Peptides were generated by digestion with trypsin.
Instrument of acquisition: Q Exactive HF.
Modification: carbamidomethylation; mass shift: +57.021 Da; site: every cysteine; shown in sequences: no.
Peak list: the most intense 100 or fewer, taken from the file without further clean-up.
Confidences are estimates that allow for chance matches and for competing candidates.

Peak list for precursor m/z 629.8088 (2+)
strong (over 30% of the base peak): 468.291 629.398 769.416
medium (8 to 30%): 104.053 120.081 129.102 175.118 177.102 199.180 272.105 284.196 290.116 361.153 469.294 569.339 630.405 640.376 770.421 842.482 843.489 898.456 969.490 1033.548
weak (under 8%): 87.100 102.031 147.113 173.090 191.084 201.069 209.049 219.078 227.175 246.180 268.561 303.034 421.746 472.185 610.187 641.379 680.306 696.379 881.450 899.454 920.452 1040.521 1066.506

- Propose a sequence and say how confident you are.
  {"MSAAEEATPPVR": 0.99}

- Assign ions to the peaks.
  imm. M = 104.053; internal AT = 173.090; y1 = 175.118; a2 = 191.084; b2-18 = 201.069; b2 = 219.078; b3-18 = 272.105; b3 = 290.116; b4 = 361.153; y4 = 468.291; y4 isotope = 469.294; b5-18 = 472.185; y5 = 569.339; y6 = 640.376; y6 isotope = 641.379; y7 = 769.416; y7 isotope = 770.421; y8 = 898.456; y8 isotope = 899.454; y9 = 969.490; y10 = 1040.521

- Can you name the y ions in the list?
  y1, y4, y5, y6, y7, y8, y9 and y10.

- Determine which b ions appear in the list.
  b2, b3 and b4.